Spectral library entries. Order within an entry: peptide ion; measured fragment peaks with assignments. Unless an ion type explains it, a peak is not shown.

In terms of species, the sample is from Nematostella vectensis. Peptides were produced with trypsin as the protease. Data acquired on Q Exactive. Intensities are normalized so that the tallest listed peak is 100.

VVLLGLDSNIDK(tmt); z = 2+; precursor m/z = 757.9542
143.117, 7 <internal-LG-CO> / 171.112, 4 <internal-LG> / 171.149, 35 <a2> / 199.143, 100 <b2> /
199.180, 15 <internal-LL-CO> / 213.159, 8 <internal-VL> / 227.174, 9 <internal-LL> / 230.169, 70 <intact tag> /
284.196, 19 <internal-LLG> / 286.138, 5 <internal-GLD> / 312.227, 36 <b3> / 326.242, 5 <internal-VLL> /
376.275, 69 <y1> / 383.264, 9 <internal-VLLG> / 399.222, 3 <internal-LGLD> / 454.337, 5 <a5> /
482.333, 6 <b5> / 491.301, 39 <y2> / 604.386, 21 <y3> / 700.411, 3 <y4-H2O> /
718.430, 13 <y4> / 805.459, 32 <y5> / 920.485, 39 <y6> / 1033.564, 11 <y7> /
1090.591, 46 <y8> / 1203.675, 12 <y9>
Estimated probability: 0.99

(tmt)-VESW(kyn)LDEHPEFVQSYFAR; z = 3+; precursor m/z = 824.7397
102.055, 6 <imm. E> / 110.071, 100 <imm. H> / 112.087, 3 <imm. R-NH3> / 120.081, 14 <imm. F> /
136.075, 10 <imm. Y> / 158.092, 5 <y1-NH3> / 175.118, 28 <y1> / 199.107, 7 <internal-PE-CO> /
227.102, 16 <internal-PE> / 230.169, 41 <intact tag> / 235.118, 4 <internal-HP> / 245.076, 3 <internal-DE> /
249.097, 10 <internal-EH-H2O> / 267.108, 11 <internal-EH> / 301.242, 6 <a1> / 329.237, 9 <b1> /
374.170, 11 <internal-PEF> / 458.279, 15 <b2> / 545.313, 4 <b3> / 643.320, 4 <y5> /
735.385, 10 <b4> / 771.375, 11 <y6> / 848.466, 6 <b5> / 870.446, 8 <y7> /
963.495, 31 <b6> / 1017.511, 15 <y8> / 1064.541, 6 <a7> / 1092.539, 23 <b7> /
1146.551, 10 <y9> / 1201.598, 15 <a8> / 1229.592, 12 <b8> / 1243.605, 53 <y10>
Estimated probability: 0.90

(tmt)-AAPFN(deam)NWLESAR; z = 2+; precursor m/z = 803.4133
112.087, 9 <imm. R-NH3> / 120.080, 10 <imm. F> / 158.092, 14 <y1-NH3> / 159.091, 43 <imm. W> /
169.096, 3 <internal-AP> / 175.118, 48 <y1> / 229.129, 5 <y2-NH3> / 230.169, 91 <intact tag> /
246.155, 8 <y2> / 273.211, 37 <a1> / 301.128, 6 <internal-NW> / 301.206, 100 <b1> /
316.161, 6 <y3-NH3> / 333.187, 34 <y3> / 344.248, 33 <a2> / 360.154, 5 <internal-PFN(deam)> /
372.243, 74 <b2> / 445.203, 4 <y4-NH3> / 462.229, 5 <y4> / 474.197, 5 <internal-PFN(deam)N> /
575.312, 7 <y5> / 616.364, 7 <b4> / 660.277, 4 <internal-PFN(deam)NW> / 731.390, 45 <b5> /
761.389, 7 <y6> / 845.432, 45 <b6> / 858.408, 7 <y7-NH3> / 875.434, 81 <y7> /
973.437, 3 <y8-NH3> / 990.454, 9 <y8> / 1003.519, 7 <a7> / 1031.511, 16 <b7> /
1137.525, 6 <y9> / 1144.597, 7 <b8> / 1216.563, 4 <y10-H2O> / 1234.581, 75 <y10> /
1273.629, 5 <b9> / 1305.618, 29 <y11> / 1360.661, 3 <b10>
Estimated probability: 0.99